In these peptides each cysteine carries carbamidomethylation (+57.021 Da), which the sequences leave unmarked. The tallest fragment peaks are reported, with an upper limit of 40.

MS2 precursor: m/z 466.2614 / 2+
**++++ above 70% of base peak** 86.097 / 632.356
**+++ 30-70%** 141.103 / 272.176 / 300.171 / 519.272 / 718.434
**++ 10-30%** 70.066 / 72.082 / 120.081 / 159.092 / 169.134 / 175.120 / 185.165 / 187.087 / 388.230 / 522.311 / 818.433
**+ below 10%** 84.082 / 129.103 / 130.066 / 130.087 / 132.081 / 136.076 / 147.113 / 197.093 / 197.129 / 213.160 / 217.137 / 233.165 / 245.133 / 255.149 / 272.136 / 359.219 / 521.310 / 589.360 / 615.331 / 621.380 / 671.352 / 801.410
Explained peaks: 632.356 is y5, 86.097 is imm(L/I), 272.176 is a2, 519.272 is y4, 300.171 is b2, 72.082 is imm(V), 175.120 is y1, 159.092 is imm(W), 818.433 is y6, 388.230 is y3, 272.136 is y2-17, 801.410 is y6-17, 245.133 is internal IM, 217.137 is internal IM-28, 615.331 is y5-17
ID: LWIMVNR (near certain)
Mass error: -2.9 ppm | Bonds covered: 5 of 6 | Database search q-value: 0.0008 | Precursor neutral mass: 930.508 Da

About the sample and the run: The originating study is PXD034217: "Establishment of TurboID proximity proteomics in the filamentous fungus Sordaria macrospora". Organism of origin: Sordaria macrospora. Sample details: material: mycelium; medium: Sordaria Westergaard's medium with 50 nM biotin and 40 mg/L arginine; time: 4 days growth; treatment: biotin boost 10 µM, 30 min; extract: biotin affinity purification (Strep-Tactin). Proteolysis: trypsin. Spectrometer: Q Exactive HF. Multiply charged fragments may be listed at their singly charged m/z, since the data were charge-deconvoluted.